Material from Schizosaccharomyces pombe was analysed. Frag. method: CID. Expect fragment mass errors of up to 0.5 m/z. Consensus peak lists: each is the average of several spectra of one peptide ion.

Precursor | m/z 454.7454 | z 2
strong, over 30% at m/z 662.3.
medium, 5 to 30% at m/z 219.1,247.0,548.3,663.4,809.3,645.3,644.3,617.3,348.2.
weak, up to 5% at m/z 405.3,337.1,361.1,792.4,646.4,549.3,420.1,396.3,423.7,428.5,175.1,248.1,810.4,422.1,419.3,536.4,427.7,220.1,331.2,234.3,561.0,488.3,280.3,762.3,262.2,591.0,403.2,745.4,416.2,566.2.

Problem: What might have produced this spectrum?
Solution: VFNSLNSK
How sure: almost certain

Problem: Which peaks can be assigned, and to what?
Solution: y6 (662.3) | a2 (219.1) | b2 (247.0) | y5 (548.3) | y6+i (663.4) | y7 (809.3) | y6-NH3 (645.3) | y6-H2O (644.3) | y3 (348.2) | y7^2 (405.3) | b3 (361.1) | y7-NH3 (792.4) | y6-NH3+i (646.4) | y5+i (549.3) | a4 (420.1) | y7-H2O^2 (396.3) | y7+i (810.4)